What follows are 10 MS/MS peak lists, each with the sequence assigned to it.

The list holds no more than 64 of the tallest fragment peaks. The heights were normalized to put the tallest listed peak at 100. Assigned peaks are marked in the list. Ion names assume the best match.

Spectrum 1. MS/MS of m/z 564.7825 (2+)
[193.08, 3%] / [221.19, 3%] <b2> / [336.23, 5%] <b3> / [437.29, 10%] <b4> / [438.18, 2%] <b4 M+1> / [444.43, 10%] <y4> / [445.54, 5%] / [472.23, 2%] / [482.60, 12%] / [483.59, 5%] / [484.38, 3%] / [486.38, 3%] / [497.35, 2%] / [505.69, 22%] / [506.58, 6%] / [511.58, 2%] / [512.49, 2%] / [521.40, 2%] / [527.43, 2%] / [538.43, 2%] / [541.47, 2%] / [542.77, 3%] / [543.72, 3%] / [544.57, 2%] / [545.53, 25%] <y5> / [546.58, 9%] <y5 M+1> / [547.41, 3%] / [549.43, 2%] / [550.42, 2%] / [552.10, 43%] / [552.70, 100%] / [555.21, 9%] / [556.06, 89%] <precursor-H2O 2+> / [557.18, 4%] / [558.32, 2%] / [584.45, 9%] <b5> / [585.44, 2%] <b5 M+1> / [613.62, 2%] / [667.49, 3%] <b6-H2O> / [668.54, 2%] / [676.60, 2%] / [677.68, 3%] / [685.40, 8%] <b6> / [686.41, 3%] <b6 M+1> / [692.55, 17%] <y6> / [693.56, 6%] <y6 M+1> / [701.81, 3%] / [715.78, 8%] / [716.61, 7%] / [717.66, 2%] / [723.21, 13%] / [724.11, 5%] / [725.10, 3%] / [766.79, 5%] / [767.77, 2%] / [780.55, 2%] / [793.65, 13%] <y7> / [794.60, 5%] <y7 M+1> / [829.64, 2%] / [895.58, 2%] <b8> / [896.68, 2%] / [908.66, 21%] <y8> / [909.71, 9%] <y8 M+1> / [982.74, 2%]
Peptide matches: {"GYDTFTPISK": 0.99}
Formula: C52H77N11O17; Calculated mass: 1127.5499 Da; Bond coverage: 6 of 9

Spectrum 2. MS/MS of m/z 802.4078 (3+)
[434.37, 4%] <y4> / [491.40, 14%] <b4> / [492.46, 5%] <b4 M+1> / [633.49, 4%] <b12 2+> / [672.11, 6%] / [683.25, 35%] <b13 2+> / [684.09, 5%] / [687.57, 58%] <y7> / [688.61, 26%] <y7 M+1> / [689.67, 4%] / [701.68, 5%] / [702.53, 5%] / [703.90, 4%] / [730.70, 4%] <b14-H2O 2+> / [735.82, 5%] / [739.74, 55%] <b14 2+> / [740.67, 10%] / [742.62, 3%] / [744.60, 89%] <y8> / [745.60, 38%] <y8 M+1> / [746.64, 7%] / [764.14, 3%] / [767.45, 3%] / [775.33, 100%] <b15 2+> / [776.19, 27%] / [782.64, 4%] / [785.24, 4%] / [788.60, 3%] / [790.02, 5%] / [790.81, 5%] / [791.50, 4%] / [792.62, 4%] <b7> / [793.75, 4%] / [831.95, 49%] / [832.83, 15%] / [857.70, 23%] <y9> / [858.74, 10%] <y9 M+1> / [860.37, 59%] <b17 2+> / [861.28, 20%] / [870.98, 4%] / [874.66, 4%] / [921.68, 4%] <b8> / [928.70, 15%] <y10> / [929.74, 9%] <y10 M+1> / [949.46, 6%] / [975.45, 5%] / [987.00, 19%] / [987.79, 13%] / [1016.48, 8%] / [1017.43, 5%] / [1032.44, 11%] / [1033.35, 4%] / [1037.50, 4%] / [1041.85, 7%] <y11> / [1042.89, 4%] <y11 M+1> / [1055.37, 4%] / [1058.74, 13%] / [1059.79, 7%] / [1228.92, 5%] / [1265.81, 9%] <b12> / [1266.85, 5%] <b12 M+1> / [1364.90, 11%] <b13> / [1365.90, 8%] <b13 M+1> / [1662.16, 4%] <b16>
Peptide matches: {"MPYVPGFESAGEVIAIGPGVTDAK": 0.90}
Formula: C109H169N25O34S; Calculated mass: 2404.1984 Da; Bond coverage: 10 of 23

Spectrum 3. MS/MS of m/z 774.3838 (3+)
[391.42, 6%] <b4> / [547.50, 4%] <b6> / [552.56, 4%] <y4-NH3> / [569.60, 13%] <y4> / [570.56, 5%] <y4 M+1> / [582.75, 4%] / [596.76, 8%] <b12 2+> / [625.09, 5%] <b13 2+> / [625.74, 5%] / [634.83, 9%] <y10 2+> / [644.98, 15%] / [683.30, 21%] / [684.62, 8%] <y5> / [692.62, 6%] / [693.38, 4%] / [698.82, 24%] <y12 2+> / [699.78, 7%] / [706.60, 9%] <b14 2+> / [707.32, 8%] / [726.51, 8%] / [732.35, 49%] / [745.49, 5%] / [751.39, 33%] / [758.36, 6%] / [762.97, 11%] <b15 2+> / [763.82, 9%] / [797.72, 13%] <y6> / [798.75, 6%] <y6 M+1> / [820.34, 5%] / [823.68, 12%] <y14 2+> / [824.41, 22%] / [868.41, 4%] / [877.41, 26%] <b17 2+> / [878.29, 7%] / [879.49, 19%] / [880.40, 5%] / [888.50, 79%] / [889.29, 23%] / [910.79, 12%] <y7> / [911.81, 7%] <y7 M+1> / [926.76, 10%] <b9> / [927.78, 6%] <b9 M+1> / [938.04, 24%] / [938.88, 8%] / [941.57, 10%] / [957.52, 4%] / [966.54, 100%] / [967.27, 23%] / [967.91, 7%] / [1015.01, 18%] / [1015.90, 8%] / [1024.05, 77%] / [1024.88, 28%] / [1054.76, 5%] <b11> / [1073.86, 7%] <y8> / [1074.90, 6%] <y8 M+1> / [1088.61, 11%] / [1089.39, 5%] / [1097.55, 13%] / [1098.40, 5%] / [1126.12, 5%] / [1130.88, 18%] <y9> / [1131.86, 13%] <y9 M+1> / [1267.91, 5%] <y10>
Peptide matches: {"AGFDGVELHGAHGYLIDQFFK": 0.99}
Formula: C109H153N27O30; Calculated mass: 2320.1277 Da; Bond coverage: 11 of 20

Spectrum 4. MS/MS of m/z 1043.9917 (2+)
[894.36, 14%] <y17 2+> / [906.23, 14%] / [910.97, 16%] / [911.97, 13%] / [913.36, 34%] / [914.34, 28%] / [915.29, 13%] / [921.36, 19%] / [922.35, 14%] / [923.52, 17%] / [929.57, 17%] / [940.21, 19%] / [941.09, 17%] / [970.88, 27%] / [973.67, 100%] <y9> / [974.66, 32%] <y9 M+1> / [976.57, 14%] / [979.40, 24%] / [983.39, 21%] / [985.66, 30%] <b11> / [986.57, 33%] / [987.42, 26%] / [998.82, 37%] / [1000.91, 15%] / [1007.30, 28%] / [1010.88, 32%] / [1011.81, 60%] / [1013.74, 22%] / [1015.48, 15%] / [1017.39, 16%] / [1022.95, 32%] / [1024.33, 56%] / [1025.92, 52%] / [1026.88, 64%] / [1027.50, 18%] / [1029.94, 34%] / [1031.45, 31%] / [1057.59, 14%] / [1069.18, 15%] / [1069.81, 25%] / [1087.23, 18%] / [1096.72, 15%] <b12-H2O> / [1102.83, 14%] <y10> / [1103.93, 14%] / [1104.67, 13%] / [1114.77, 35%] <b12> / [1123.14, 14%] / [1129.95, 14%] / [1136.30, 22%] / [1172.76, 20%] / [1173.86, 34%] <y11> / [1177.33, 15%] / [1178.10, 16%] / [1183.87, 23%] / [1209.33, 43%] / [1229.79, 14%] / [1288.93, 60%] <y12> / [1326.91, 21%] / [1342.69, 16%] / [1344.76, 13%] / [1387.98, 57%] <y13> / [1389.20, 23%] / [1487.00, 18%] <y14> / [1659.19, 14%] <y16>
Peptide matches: {"TGAAQGDVVDAEPSEGLVEDK": 0.90}
Formula: C86H139N23O37; Calculated mass: 2085.9702 Da; Bond coverage: 8 of 20; Taxon: Selaginella moellendorffii

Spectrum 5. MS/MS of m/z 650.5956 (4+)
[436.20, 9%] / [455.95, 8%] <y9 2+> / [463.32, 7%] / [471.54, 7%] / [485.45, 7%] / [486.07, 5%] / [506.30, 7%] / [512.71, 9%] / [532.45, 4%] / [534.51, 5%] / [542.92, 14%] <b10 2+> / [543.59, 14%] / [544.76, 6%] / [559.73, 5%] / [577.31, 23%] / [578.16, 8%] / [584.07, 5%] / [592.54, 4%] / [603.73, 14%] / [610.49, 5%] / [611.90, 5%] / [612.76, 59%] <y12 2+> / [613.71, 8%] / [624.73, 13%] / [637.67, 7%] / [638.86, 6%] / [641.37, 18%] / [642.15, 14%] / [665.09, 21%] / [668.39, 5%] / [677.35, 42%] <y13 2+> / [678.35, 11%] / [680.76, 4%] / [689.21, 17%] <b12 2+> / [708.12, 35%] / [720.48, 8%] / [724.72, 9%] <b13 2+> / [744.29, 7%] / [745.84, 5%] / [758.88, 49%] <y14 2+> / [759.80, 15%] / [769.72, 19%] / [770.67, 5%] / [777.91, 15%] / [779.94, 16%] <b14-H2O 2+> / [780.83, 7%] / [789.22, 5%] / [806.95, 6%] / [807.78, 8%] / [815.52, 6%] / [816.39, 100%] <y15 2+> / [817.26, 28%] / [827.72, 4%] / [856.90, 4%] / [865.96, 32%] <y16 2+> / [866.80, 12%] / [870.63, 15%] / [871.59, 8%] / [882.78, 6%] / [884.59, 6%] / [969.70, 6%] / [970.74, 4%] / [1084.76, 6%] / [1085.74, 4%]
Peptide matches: {"YPHGLSSQVDYEAELAVIIGKPGR": 0.90}
Formula: C117H183N31O36; Calculated mass: 2598.3442 Da; Bond coverage: 7 of 23

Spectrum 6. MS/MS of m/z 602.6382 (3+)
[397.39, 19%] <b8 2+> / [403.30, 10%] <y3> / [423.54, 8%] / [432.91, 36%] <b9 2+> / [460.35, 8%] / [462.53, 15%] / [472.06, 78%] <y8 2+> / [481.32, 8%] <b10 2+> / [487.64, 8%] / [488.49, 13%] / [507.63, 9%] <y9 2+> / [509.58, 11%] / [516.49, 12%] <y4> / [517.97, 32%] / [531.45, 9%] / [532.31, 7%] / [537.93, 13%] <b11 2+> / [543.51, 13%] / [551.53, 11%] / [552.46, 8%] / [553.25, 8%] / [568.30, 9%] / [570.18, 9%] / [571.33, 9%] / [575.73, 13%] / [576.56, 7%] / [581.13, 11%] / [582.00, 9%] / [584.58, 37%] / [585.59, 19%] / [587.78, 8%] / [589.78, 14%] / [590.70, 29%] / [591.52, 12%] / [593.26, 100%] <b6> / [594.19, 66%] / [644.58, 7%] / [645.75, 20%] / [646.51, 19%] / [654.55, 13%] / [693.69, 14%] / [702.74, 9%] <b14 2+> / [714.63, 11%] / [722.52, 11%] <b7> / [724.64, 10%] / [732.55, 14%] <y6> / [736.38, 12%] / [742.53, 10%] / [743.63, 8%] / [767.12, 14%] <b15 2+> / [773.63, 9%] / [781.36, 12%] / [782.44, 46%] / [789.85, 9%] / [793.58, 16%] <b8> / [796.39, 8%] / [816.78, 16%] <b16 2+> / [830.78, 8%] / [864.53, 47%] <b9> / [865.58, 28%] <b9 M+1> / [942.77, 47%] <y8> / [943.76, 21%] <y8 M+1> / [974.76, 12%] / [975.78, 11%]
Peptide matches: {"HPAEGTEAAPLESIEVR": 0.99}
Formula: C77H124N22O28; Calculated mass: 1804.8955 Da; Bond coverage: 10 of 16

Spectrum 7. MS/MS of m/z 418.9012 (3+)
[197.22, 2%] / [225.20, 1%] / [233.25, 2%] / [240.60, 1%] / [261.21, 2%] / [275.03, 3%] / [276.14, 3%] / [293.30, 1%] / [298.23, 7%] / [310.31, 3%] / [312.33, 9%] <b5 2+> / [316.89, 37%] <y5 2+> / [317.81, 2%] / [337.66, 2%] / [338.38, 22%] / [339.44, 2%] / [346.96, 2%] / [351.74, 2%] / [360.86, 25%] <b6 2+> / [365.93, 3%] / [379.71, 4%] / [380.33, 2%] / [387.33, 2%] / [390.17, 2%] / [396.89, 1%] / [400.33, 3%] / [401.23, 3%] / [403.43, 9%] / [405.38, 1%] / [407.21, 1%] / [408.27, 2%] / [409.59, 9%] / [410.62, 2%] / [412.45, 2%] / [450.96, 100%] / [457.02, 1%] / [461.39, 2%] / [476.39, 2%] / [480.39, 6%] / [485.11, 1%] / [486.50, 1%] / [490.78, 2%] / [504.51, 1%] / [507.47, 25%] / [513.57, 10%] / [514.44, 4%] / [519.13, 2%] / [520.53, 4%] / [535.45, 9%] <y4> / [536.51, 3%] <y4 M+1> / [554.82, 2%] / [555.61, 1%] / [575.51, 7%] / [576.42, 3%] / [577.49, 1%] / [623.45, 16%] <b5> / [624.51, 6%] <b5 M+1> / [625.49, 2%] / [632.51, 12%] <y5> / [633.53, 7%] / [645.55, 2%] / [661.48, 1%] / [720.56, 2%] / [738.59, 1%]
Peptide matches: {"FKAEFPIFQK": 0.99}
Formula: C63H91N13O14; Calculated mass: 1253.6808 Da; Bond coverage: 2 of 9; Taxon: Selaginella moellendorffii

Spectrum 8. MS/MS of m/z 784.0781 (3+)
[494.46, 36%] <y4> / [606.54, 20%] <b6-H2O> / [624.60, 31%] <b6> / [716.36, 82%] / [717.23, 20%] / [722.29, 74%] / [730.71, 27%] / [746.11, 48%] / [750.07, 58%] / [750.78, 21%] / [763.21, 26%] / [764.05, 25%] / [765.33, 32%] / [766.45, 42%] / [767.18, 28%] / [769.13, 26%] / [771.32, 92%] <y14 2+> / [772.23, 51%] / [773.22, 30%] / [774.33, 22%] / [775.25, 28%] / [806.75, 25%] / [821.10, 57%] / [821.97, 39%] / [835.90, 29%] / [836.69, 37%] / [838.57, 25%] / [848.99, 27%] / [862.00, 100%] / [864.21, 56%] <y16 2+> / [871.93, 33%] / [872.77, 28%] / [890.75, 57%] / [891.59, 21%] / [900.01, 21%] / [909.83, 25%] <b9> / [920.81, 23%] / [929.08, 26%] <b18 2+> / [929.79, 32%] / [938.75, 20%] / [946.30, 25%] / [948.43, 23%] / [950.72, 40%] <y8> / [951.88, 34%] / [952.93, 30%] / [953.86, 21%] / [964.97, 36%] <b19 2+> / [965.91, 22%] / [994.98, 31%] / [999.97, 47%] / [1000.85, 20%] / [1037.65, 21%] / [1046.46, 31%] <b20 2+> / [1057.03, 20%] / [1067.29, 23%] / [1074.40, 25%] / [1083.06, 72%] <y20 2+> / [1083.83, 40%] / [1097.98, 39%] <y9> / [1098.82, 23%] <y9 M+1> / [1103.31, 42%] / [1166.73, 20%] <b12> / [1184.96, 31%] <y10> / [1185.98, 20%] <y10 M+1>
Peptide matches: {"SVPQLVADVDAASFDDLIAYLK": 0.90}
Formula: C107H168N24O35; Calculated mass: 2349.2104 Da; Bond coverage: 10 of 21

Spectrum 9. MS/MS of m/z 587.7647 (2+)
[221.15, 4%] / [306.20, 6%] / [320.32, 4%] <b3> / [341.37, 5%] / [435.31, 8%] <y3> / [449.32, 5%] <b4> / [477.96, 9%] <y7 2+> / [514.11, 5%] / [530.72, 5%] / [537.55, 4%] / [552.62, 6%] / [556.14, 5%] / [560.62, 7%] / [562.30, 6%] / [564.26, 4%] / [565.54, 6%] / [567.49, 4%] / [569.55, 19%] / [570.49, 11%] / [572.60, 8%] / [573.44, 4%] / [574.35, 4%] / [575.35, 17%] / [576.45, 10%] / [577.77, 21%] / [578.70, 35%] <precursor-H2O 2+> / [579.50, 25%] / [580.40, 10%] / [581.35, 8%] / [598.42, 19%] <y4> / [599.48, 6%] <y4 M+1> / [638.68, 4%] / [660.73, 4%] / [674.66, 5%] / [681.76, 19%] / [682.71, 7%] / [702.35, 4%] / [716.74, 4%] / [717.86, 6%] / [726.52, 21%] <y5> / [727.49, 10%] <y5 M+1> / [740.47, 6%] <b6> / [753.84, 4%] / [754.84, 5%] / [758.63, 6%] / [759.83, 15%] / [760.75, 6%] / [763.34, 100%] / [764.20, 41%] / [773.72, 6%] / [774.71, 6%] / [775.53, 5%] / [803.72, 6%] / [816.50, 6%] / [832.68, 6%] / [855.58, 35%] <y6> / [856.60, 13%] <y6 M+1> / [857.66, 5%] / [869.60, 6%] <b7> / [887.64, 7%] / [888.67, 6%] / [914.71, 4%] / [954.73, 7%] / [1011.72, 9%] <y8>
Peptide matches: {"YGVEQYEMR": 0.99}
Formula: C51H75N13O17S; Calculated mass: 1173.5125 Da; Bond coverage: 7 of 8

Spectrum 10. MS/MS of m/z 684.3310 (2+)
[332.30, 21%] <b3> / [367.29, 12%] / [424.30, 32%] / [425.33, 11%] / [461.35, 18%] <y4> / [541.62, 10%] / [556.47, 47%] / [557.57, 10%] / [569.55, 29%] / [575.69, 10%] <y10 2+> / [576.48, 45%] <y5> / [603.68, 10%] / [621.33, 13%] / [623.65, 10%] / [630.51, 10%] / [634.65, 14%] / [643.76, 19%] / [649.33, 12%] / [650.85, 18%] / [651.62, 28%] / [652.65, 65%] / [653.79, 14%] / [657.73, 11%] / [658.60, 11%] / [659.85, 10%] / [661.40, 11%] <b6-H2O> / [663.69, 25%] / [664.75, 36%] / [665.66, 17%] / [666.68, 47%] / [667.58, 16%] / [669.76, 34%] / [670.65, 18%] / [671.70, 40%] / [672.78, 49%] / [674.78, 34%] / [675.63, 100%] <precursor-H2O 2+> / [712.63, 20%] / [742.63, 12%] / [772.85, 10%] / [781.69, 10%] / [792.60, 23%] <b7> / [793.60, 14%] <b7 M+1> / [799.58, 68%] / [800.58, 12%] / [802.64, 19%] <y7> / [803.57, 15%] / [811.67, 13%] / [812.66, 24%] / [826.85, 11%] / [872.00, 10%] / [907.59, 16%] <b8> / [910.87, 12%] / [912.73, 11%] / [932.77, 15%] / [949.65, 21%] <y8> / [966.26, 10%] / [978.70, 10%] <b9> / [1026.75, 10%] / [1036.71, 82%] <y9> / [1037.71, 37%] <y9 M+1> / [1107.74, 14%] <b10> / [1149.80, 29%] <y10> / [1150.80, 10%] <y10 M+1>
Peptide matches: {"M(ox)ALSM(ox)IIDAENK": 0.99}
Formula: C56H98N14O21S2; Calculated mass: 1366.6472 Da; Bond coverage: 8 of 11

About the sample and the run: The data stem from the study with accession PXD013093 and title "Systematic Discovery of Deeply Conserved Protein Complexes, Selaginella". Taxonomy: Selaginella moellendorffii. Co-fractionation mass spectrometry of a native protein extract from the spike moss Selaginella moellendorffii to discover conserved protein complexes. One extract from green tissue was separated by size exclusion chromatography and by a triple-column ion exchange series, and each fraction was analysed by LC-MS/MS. Protease for the digest: trypsin. The instrument used was Orbitrap Fusion Lumos. Fragment masses are of low resolution, good to about 0.5 m/z.